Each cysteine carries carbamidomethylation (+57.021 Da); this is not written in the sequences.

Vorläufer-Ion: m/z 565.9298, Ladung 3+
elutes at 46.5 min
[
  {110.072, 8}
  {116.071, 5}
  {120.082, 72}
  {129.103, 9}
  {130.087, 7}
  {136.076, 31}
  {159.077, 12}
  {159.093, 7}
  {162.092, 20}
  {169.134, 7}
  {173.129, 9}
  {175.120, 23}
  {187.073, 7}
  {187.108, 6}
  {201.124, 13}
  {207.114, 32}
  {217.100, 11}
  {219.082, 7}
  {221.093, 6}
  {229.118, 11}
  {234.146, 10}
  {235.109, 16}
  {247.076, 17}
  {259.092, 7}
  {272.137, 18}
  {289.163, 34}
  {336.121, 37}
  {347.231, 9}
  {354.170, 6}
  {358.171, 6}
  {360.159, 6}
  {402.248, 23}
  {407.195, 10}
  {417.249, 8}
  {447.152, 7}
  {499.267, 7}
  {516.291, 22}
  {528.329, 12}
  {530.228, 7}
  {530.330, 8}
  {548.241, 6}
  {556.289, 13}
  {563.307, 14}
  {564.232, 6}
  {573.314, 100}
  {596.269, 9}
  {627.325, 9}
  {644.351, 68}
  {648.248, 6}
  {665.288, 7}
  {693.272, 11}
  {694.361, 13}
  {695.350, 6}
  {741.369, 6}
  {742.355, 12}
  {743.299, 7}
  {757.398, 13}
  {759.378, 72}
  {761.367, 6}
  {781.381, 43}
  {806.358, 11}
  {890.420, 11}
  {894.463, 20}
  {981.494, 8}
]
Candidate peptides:
1. YGDVEELMDAGNINR, 99%
Theoretical neutral mass: 1694.7570 Da | Precursor mass error: +6.2 ppm | Explained intensity: 57% | Backbone bonds with an ion: 12 of 14
Annotated peaks: 175.120: y1 +R | 289.163: y2 +N | 402.248: y3 +I | 516.291: y4 +N | 573.314: y5 +G | 644.351: y6 +A | 759.378: y7 +D | 890.420: y8 +M | 221.093: b2 +YG | 336.121: b3 +D | 564.232: b5 +VE | 693.272: b6 +E | 806.358: b7 +L | 272.137: y2-NH3 | 499.267: y4-NH3 | 556.289: y5-NH3 | 627.325: y6-NH3 | 741.369: y7-H2O | 742.355: y7-NH3 | 159.077: int DA-CO | 187.073: int DA | 201.124: int VE-CO | 219.082: int MD-CO | 229.118: int VE | 247.076: int MD | 259.092: int EE | 360.159: int LMD | 136.076: Y immonium
Likely interfering peptide: FSLSMTDLSK, charge 2, m/z 564.79; its peaks: 234.146: y2 | 235.109: b2 | 347.231: y3 | 563.307: y5 | 781.381: y7 | 894.463: y8 | 981.494: y9

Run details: The sample was sourced from Homo sapiens. The spectra were recorded with HCD fragmentation.